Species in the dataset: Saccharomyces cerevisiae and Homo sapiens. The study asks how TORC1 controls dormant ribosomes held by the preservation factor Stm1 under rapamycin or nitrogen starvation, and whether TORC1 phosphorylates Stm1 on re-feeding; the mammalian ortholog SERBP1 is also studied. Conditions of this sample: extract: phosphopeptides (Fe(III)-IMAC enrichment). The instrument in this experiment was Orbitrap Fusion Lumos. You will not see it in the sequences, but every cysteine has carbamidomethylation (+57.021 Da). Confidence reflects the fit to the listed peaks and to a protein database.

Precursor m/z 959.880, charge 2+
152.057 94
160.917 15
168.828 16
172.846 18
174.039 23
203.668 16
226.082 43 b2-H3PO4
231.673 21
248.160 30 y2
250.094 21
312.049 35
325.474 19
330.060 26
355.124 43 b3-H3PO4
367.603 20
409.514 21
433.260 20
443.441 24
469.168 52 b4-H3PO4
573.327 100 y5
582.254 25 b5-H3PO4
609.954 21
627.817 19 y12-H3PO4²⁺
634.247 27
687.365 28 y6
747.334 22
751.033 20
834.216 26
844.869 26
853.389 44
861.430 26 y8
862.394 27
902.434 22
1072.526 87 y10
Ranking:
1) (ac)-S(ph)NENLS(ph)PNSSNPDLTK (0.99)
Modified residues: acetylation on the N-terminus, phosphorylation on S1 and phosphorylation on S6
Intensity explained: 42%
Bonds covered: 5 of 15
Neutral mass: 1917.745 Da